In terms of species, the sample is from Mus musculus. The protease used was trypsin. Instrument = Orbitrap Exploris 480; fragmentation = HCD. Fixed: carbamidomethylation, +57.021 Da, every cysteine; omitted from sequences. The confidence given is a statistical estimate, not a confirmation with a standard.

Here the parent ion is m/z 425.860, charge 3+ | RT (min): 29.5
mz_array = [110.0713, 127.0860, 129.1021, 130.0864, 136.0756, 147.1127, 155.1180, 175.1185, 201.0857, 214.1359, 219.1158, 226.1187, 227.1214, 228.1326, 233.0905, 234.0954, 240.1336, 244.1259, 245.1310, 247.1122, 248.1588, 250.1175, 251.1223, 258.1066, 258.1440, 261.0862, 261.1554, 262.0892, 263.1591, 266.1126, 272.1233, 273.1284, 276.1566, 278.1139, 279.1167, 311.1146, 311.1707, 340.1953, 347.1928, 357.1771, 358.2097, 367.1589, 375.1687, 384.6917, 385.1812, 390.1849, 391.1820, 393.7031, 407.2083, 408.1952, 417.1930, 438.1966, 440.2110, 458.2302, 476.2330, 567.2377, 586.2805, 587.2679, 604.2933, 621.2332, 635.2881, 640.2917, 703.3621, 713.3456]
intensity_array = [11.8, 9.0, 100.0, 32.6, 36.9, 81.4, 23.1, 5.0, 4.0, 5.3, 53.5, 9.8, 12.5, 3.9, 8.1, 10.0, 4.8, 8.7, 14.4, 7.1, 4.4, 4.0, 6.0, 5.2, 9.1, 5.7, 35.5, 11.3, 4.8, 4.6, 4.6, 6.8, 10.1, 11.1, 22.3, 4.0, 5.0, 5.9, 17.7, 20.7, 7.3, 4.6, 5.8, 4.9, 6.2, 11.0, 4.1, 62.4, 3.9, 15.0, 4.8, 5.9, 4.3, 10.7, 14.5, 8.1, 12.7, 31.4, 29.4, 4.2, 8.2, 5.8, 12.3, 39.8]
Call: KGATPAEDDEDK
Chance of being right: 90%
Molecular formula: C51H82N14O24
Calculated monoisotopic mass: 1274.5626 Da
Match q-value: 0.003
From protein: Elongation factor 1-delta (Eef1d, P57776)
Protein positions: 144-155
Taxon: Mus musculus
Stretches of unproven order: K1-T4, A6-E7, E10-D11
Ion assignments: y1-H2O at 129.1021, y1 at 147.1127, y1-NH3 at 130.0864, y2-H2O at 244.1259, b4 at 358.2097, b4-H2O at 340.1953, b3-NH3 at 240.1336, y5 at 621.2332, y3 at 391.1820, b5 2+ at 228.1326
Likely interfering peptide: M[Oxidation]VQEAEK [z=2] - b2 at 247.1122, y2 at 276.1566, y3 at 347.1928, b3 at 375.1687, y4 at 476.2330, y5 at 604.2933, y6 at 703.3621